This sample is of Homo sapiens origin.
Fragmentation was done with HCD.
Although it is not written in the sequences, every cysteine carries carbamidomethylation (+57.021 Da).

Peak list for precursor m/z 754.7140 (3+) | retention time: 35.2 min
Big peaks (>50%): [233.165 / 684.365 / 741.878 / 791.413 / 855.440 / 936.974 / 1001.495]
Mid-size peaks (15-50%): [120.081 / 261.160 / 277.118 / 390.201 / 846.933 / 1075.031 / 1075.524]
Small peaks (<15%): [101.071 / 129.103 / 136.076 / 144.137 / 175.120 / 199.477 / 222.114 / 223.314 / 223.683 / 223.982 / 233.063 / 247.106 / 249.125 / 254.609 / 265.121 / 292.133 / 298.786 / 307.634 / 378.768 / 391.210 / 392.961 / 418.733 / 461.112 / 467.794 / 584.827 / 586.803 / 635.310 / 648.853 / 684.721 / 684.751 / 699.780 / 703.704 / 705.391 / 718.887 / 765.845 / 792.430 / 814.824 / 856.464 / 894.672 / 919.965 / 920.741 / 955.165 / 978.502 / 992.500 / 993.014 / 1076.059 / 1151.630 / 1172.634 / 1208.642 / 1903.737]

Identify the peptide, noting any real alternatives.
1) IFEYQVDAQPLRPCELQR (99%)

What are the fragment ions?
  741.878 y12^2
  684.365 y11^2
  1001.495 y16^2
  233.165 a2
  936.974 y15^2
  791.413 y13^2
  855.440 y14^2
  261.160 b2
  1075.524 y17^2 M+1
  120.081 imm. F
  846.933 y14-17^2
  390.201 b3
  1075.031 y17^2
  277.118 internal-FE
  136.076 imm. Y
  175.120 y1
  249.125 internal-FE-28
  101.071 imm. Q
  648.853 y10^2

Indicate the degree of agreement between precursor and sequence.
The m/z should be 754.7160 in theory, so the error is -2.7 ppm.